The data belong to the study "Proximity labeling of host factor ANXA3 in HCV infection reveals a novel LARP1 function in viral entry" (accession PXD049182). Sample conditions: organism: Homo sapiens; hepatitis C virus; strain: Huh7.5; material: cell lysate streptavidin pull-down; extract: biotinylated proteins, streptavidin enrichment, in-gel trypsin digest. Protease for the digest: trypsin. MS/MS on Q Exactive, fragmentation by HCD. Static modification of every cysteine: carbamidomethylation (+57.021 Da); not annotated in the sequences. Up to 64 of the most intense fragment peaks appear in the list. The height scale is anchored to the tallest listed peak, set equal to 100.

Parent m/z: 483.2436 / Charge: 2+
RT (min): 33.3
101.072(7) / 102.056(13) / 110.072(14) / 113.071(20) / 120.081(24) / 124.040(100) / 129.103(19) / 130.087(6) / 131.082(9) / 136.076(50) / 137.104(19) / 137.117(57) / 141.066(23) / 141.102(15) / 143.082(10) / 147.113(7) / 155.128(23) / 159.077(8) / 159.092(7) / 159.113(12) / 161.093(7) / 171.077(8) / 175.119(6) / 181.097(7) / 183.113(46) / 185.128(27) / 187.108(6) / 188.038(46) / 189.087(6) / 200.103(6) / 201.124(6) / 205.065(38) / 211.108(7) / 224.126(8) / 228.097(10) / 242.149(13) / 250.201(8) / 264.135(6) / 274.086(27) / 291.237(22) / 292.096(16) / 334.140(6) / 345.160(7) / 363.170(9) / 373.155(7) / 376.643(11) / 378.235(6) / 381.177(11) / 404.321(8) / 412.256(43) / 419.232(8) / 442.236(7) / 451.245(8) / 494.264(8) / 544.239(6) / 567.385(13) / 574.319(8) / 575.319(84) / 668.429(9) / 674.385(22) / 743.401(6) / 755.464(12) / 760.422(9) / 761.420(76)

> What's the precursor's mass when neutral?
From (m/z − 1.00728) × 2 we get 964.473 Da.

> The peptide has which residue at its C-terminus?
The residue is arginine (R).

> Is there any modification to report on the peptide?
Yes, it is modified: oxidation on M2 and a heavy SILAC label on R9.

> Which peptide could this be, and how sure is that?
GM(+15.99)SVYGLGR(+10.01)
Confidence: very strong

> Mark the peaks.
136.076: imm Y
141.066: b2-CH4SO
185.128: y1
205.065: b2
228.097: b3-CH4SO
242.149: y2
274.086: b3-H2O
292.096: b3
373.155: b4-H2O
412.256: y4
451.245: precursor-CH4SO²⁺
575.319: y5
674.385: y6
761.420: y7

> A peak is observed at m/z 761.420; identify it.
m/z 761.420 = y7; the last 7 residues (SVYGLGR), charge 1+.

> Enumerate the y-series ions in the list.
y1, y2, y4, y5, y6 and y7.

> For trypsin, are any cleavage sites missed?
Zero.